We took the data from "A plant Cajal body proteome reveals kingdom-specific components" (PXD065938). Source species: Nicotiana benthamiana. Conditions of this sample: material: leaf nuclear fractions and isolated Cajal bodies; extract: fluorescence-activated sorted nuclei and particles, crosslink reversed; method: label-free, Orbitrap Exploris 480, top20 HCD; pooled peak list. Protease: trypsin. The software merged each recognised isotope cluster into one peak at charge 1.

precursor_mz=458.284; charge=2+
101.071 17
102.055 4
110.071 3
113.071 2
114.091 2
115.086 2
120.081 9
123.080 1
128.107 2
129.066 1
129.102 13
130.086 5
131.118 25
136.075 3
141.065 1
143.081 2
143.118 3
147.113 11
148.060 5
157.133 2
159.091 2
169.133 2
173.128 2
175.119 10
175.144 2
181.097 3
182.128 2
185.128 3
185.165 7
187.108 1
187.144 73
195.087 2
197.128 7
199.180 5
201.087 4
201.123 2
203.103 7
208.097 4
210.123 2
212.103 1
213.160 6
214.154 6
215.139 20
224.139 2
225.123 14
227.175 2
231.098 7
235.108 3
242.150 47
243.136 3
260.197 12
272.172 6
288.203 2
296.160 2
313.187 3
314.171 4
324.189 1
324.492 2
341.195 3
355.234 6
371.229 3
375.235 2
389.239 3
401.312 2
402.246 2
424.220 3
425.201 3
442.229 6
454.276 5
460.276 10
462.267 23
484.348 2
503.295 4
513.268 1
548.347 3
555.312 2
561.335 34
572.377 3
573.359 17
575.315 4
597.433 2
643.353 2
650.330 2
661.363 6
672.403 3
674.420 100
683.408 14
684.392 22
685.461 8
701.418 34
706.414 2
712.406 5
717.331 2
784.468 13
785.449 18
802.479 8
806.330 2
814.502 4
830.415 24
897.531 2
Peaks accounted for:
101.071: Q immonium
175.119: y(1)
214.154: a(2)
224.139: b(2)-H2O
225.123: b(2)-NH3
242.150: b(2)
288.203: y(2)
355.234: b(3)
375.235: y(3)
462.267: y(4)
561.335: y(5)
674.420: y(6)
784.468: y(7)-H2O
785.449: y(7)-NH3
802.479: y(7)
Interpretation: LQLVSSLR, probability 0.99
PTMs: none
Molecular formula: C40H74N12O12
Calculated mass: 914.5549 Da
Intensity explained: 37%
Backbone bonds with an ion: 7 of 7
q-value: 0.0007
Precursor neutral mass: 914.553 Da
Stretches of unproven order: none